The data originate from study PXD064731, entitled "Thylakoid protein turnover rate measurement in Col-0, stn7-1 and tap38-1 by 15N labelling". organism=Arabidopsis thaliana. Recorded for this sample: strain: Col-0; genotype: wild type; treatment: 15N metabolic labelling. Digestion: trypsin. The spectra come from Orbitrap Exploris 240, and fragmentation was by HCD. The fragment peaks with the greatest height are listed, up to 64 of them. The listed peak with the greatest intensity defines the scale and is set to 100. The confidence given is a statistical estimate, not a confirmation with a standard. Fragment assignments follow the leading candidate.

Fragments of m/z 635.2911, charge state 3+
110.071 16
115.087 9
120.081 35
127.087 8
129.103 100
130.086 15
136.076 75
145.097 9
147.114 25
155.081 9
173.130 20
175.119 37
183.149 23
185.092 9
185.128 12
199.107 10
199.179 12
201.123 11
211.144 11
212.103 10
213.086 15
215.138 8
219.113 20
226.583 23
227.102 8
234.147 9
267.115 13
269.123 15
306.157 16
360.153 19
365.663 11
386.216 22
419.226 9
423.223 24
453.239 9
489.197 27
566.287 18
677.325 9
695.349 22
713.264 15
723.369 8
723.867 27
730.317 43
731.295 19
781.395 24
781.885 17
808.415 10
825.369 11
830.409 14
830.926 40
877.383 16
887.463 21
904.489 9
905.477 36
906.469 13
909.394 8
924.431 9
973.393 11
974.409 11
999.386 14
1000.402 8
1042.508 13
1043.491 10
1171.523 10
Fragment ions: 120.081 (imm. F) | 129.103 (y1-H2O) | 130.086 (y1-NH3) | 147.114 (y1) | 212.103 (internal-GGP) | 234.147 (y2) | 269.123 (internal-PGN) | 419.226 (y4) | 453.239 (y8++) | 566.287 (y5) | 677.325 (y6-H2O) | 695.349 (y6) | 713.264 (b10-H2O) | 808.415 (y7) | 887.463 (y8-H2O) | 905.477 (y8) | 999.386 (b13)
Call: SGGGM[+15.9949]GGPGGPGNPLQ[+0.9840]FGQSK
Confidence in the match: 0.60
Close rivals: SGGGMGGP[+15.9949]GGPGNPLQ[+0.9840]FGQSK (0.25)
Positional isomers that this scan does not fully resolve.
Measured neutral mass: 1902.851 Da